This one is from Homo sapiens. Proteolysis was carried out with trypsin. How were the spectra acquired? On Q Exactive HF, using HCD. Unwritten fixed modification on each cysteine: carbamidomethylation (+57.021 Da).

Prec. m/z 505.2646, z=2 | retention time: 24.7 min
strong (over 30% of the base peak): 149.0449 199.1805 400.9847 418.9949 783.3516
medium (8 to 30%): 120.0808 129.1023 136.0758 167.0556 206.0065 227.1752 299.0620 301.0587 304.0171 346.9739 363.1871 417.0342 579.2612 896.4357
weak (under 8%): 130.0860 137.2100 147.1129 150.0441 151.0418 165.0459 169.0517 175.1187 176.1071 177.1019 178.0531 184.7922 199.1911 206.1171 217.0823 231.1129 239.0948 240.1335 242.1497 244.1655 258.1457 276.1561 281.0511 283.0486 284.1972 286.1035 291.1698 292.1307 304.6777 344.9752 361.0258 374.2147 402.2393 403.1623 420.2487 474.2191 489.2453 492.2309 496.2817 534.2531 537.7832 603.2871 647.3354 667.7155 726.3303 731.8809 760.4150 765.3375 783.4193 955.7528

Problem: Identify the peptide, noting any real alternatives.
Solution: LLGFSESEK
Certainty: 0.99

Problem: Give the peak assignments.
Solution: 147.1129 y1; 276.1561 y2; 363.1871 y3; 492.2309 y4; 579.2612 y5; 726.3303 y6; 783.3516 y7; 896.4357 y8; 227.1752 b2; 284.1972 b3; 647.3354 b6; 129.1023 y1-H2O; 130.0860 y1-NH3; 258.1457 y2-H2O; 474.2191 y4-H2O; 765.3375 y7-H2O; 199.1805 a2; 217.0823 internal SE; 292.1307 internal GFS; 120.0808 immonium F

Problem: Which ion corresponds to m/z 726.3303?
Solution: Assignment for m/z 726.3303: y6, i.e. the last 6 residues (FSESEK), charge 1+.

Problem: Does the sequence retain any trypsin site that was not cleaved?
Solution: No, none.